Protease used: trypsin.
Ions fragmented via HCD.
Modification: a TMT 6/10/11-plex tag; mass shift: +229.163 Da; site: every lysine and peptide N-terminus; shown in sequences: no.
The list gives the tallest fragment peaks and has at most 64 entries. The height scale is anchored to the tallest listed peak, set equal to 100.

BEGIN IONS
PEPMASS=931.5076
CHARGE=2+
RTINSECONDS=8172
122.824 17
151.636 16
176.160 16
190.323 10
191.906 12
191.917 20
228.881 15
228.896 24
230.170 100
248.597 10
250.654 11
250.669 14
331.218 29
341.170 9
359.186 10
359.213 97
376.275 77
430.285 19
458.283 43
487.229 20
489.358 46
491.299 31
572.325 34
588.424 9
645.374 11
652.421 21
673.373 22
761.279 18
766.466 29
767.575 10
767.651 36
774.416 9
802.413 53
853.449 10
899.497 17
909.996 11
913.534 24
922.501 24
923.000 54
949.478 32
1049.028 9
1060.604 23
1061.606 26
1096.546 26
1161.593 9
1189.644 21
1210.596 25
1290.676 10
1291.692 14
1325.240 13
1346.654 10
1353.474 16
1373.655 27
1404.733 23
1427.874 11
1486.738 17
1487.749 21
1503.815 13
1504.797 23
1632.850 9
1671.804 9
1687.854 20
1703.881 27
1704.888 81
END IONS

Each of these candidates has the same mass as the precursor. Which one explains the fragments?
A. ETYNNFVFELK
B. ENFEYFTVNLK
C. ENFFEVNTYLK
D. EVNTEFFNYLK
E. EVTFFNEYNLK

D - EVNTEFFNYLK. Compare the matched b and y ions: 6 for A, 6 for B, 8 for C, 19 for D and 11 for E.

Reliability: 99%
Peak labels: 230.170 [tag ion]; 331.218 [a1]; 359.213 [b1]; 376.275 [y1]; 430.285 [a2]; 458.283 [b2]; 489.358 [y2]; 572.325 [b3]; 645.374 [a4]; 652.421 [y3]; 673.373 [b4]; 766.466 [y4]; 774.416 [a5]; 802.413 [b5]; 913.534 [y5]; 922.501 [p-H2O 2+]; 923.000 [p-NH3 2+]; 949.478 [b6]; 1060.604 [y6]; 1061.606 [y6 M+1]; 1096.546 [b7]; 1189.644 [y7]; 1210.596 [b8]; 1373.655 [b9]; 1404.733 [y9]; 1486.738 [b10]; 1487.749 [b10 M+1]; 1503.815 [y10]